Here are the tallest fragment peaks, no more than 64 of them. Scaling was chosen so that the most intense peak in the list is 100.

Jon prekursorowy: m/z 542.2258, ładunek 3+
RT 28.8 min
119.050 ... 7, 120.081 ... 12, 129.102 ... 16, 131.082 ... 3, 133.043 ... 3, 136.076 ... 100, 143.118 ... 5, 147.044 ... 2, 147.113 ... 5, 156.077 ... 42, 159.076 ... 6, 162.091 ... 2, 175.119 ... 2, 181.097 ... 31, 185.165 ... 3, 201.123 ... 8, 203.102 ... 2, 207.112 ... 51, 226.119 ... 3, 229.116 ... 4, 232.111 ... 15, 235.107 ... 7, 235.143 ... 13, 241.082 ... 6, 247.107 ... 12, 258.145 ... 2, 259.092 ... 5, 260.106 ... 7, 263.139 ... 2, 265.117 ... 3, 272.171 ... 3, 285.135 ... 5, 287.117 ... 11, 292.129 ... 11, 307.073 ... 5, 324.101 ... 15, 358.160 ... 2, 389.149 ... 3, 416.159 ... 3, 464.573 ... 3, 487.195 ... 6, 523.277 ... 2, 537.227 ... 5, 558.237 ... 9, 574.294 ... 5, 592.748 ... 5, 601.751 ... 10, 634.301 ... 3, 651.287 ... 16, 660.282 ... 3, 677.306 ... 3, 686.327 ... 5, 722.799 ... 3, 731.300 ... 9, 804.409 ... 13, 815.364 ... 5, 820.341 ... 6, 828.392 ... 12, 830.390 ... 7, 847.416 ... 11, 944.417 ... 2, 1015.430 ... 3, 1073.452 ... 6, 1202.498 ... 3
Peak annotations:
156.077  y1 +H
287.117  y2 +M
416.159  y3 +E
487.195  y4 +A
558.237  y5 +A
686.327  y6 +K
815.364  y7 +E
944.417  y8 +E
1073.452  y9 +E
537.227  y9(2+)
1202.498  y10 +E
601.751  y10(2+)
651.287  y11(2+) +V
731.300  y12(2+) +C[+57.0215]
324.101  b2 +YC[+57.0215]
592.748  y10-H2O(2+)
201.123  int(VE-CO)
229.116  int(VE)
232.111  int(C[+57.0215]V-CO)
241.082  int(EE-H2O)
258.145  int(EK)
259.092  int(EE)
260.106  int(C[+57.0215]V)
358.160  int(VEE)
389.149  int(C[+57.0215]VE)
133.043  C(cam) immonium
136.076  Y immonium
Sequences that fit: {"YC[+57.0215]VEEEEKAAEMH": "very strong"}
Mass error: +0.7 ppm
Bonds covered: 12 of 12
Organism: Homo sapiens
Observed mass: 1623.656 Da
Stretches of unproven order: none

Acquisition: Species sampled: Homo sapiens. Experimental condition: strain: LoVo. Fragmentation = HCD.